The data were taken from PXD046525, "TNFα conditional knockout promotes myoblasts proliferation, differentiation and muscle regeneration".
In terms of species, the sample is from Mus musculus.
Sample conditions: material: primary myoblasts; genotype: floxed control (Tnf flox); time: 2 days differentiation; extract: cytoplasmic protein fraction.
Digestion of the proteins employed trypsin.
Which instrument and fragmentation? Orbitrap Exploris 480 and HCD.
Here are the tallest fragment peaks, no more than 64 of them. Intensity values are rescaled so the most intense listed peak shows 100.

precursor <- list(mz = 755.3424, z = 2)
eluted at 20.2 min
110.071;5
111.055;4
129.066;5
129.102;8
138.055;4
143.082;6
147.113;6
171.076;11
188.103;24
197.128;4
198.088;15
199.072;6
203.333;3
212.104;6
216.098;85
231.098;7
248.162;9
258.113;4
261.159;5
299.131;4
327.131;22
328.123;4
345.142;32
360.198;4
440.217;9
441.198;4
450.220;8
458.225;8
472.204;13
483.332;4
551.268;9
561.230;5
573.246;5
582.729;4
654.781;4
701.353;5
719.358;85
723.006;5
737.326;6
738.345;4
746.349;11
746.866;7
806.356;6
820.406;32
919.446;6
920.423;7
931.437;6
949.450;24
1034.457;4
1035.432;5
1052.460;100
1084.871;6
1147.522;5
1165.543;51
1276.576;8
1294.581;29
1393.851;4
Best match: NTELCETPATSDTK - secure
Modified residues: none | Chemical formula: C60H100N16O27S | Intensity explained: 81% | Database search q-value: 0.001 | Stretches of unproven order: N1-T2, P8-A9, S11-D12
Assignments:
ion	m/z
y10	1052.460
y7	719.358
b2	216.098
y11	1165.543
y8	820.406
b3	345.142
y12	1294.581
y9	949.450
a2	188.103
b3-H2O	327.131
b2-H2O	198.088
internal-PATSD	472.204
y2	248.162
b4-H2O	440.217
y5	551.268
y12-H2O	1276.576
y1-H2O	129.102
b4	458.225
y4	450.220
internal-TE	231.098
y9-H2O	931.437
b2-NH3	199.072
y1	147.113
y10-NH3	1035.432
y7-H2O	701.353
y11-H2O	1147.522
b5	561.230
y10-H2O	1034.457
b4-NH3	441.198